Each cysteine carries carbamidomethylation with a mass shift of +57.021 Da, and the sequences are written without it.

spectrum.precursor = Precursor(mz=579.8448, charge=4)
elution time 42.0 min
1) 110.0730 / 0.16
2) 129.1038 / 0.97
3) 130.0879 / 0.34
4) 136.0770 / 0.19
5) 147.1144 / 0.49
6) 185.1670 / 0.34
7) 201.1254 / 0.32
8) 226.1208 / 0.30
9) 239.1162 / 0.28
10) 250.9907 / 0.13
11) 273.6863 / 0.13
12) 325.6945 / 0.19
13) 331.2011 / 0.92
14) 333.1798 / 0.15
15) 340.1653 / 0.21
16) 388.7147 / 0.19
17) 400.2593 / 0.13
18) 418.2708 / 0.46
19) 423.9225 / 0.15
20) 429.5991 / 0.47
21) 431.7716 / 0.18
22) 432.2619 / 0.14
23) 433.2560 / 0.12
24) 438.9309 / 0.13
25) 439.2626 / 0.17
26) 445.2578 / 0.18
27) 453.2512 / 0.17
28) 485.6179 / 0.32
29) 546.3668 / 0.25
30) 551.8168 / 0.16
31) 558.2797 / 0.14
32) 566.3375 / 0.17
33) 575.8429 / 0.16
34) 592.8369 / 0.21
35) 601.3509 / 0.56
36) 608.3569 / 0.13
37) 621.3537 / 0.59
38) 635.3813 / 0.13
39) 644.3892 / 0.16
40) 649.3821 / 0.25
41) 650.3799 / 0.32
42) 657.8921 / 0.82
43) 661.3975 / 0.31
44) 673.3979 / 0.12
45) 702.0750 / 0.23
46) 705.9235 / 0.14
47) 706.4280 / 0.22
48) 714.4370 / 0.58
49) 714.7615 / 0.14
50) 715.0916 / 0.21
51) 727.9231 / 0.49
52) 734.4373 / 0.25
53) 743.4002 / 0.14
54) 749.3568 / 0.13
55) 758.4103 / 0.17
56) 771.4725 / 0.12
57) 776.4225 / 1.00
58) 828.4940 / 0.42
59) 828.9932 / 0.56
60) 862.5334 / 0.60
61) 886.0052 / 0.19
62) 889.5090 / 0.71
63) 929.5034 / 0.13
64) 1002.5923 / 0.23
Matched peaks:
- 147.1144: y1
- 418.2708: y4
- 546.3668: y5
- 273.6863: y5++
- 661.3975: y6
- 331.2011: y6++
- 776.4225: y7
- 388.7147: y7++
- 889.5090: y8
- 445.2578: y8++
- 1002.5923: y9
- 727.9231: y13++
- 485.6179: y13+++
- 702.0750: y18+++
- 621.3537: b5
- 734.4373: b6
- 862.5334: b7
- 431.7716: b7++
- 601.3509: b10++
- 657.8921: b11++
- 438.9309: b11+++
- 714.4370: b12++
- 828.4940: b14++
- 886.0052: b15++
- 129.1038: y1-H2O
- 130.0879: y1-NH3
- 400.2593: y4-H2O
- 201.1254: y4-NH3++
- 758.4103: y7-H2O
- 592.8369: b10-NH3++
- 649.3821: b11-NH3++
- 705.9235: b12-NH3++
- 185.1670: a2
- 226.1208: int(PQ)
- 340.1653: int(PQN)
- 453.2512: int(PQNL)
- 566.3375: int(PQNLL)
- 110.0730: immonium H
- 439.2626: b11+++ isotope
- 706.4280: b12-NH3++ isotope
- 828.9932: b14++ isotope
Suggested sequence: VLHRDLKPQNLLIDDKGTIK - 99%
Modifications: none | Chemical formula: C103H178N30O30 | Monoisotopic mass: 2315.3325 Da | Precursor error: +7.6 ppm | Backbone bonds with an ion: 12 of 19 | Source protein: Cyclin-dependent kinase 1 (CDK1, P06493) | Protein's organism: Homo sapiens

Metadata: Sample from Homo sapiens. Protease: trypsin. Fragmentation | HCD.